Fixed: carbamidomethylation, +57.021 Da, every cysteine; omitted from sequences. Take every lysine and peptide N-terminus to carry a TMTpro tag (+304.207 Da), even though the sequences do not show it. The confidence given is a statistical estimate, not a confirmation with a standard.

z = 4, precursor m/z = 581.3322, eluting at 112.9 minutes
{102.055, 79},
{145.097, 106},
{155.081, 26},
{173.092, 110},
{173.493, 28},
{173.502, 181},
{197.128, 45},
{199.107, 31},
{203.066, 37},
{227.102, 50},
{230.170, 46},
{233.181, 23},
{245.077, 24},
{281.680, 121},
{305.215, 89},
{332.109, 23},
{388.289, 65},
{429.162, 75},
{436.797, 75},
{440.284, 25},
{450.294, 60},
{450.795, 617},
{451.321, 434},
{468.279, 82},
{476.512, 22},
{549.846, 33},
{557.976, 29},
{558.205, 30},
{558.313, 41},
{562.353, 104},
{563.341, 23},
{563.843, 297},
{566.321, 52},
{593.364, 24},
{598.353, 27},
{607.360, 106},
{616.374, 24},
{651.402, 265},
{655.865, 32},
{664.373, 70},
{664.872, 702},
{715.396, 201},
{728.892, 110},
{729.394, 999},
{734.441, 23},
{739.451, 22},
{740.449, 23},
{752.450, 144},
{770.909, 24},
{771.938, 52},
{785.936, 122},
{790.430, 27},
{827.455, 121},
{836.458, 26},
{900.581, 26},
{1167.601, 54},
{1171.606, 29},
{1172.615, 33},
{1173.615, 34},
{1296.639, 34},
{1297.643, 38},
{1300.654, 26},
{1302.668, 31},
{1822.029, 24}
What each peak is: y1 at 451.32; y3 at 651.40; y4 at 752.45; b1 at 468.28; b2 at 900.58; b2^2+ at 450.80; b4^2+ at 563.84; b5^2+ at 607.36; b6^2+ at 664.87; b7^2+ at 729.39; b8^2+ at 785.94; b9^2+ at 836.46; y2-18 at 562.35; y2-17 at 563.34; y2-18^2+ at 281.68; y4-18 at 734.44; b5-18^2+ at 598.35; b6-18^2+ at 655.87; b9-18^2+ at 827.46; a1 at 440.28; TA-28 internal at 145.10; TA-18 internal at 155.08; TA internal at 173.09; PE-28 internal at 199.11; SD internal at 203.07; PE internal at 227.10; DE internal at 245.08; ESD internal at 332.11; PESD internal at 429.16; PESDE internal at 558.21; imm. E at 102.06; intact tag at 305.22
Candidates:
1. YKPESDELTAEK, 99%
Calculated monoisotopic mass: 2321.2936 Da | Mass error: +2.6 ppm | Matched intensity: 76% | Cleavages seen: 9 of 11 | Protein: Protein disulfide-isomerase (P4hb, P09103) | Location: 329-340 | Observed mass: 2321.300 Da | Stretches of unproven order: P3-E4, A10-E11

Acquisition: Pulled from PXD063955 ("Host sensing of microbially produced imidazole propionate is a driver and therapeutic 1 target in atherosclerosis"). The sample analysed here came from Mus musculus. Enzyme used for proteolysis: trypsin. Setup: Orbitrap Fusion, HCD.